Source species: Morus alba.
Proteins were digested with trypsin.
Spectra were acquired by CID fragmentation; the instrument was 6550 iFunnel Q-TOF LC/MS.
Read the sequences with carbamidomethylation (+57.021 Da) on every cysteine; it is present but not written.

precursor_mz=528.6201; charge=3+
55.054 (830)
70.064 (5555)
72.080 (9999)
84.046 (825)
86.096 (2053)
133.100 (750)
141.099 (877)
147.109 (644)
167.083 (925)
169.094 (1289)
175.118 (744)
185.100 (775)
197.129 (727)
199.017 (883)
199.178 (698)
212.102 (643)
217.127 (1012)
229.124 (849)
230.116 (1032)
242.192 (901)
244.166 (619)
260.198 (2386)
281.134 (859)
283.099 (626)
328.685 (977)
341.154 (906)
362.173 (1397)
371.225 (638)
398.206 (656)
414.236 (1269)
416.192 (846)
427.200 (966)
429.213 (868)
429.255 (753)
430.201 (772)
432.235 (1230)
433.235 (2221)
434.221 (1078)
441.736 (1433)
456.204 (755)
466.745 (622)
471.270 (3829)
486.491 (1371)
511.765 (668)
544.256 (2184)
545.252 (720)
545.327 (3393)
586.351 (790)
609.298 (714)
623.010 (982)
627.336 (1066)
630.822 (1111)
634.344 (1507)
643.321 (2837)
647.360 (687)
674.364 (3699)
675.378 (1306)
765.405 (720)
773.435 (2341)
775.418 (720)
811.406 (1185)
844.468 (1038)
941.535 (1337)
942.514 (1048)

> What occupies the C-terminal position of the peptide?
The residue is lysine (K).

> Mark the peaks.
immonium P: 70.064
immonium V: 72.080
immonium L/I: 86.096
int. VP: 197.129
b2: 212.102
y2: 260.198
y6-H2O++: 328.685
y4-H2O: 414.236
b4: 416.192
y9++: 471.270
b5: 544.256
y5: 545.327
b6: 643.321
y6: 674.364
y7: 773.435
b8: 811.406
y8: 844.468
y9: 941.535

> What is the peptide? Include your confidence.
1) NPFGQVPAVEIGDLK | firm

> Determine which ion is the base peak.
The peak at m/z 72.080 comes from immonium V, that is, the immonium ion of valine.

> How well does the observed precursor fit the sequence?
Calc. m/z 528.6191, error +1.9 ppm.

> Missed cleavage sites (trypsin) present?
None were missed.